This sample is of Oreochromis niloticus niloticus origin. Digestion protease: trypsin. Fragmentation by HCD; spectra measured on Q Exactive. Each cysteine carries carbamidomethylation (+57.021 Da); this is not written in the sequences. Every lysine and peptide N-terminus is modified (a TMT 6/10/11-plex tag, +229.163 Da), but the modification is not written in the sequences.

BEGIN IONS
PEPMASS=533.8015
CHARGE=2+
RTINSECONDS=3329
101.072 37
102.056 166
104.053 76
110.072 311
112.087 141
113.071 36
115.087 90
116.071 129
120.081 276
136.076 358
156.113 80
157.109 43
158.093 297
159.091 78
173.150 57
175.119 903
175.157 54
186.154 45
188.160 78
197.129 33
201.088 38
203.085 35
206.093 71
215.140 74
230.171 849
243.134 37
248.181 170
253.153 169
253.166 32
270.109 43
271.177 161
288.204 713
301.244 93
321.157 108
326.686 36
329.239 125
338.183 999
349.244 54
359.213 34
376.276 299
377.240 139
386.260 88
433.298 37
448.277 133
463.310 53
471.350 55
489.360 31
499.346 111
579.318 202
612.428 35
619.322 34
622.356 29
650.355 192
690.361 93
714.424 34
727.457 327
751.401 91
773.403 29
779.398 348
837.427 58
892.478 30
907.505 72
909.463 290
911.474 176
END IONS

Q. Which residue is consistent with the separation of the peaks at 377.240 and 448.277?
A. The gap equals 71.037 and corresponds to alanine (A), which has a residue mass of 71.037.

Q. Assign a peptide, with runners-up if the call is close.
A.
1. FAMAELR (confidence 99%)

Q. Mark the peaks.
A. 175.119 y(1), 288.204 y(2), 619.322 y(5), 690.361 y(6), 377.240 b(1), 448.277 b(2), 579.318 b(3), 650.355 b(4), 779.398 b(5), 892.478 b(6), 157.109 y(1)-H2O, 158.093 y(1)-NH3, 271.177 y(2)-NH3, 349.244 a(1), 622.356 a(4), 751.401 a(5), 102.056 immonium E, 104.053 immonium M, 112.087 immonium R-NH3, 120.081 immonium F, 230.171 tag ion

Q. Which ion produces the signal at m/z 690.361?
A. Peak m/z 690.361 -> y(6): the last 6 residues (AMAELR), charge 1+.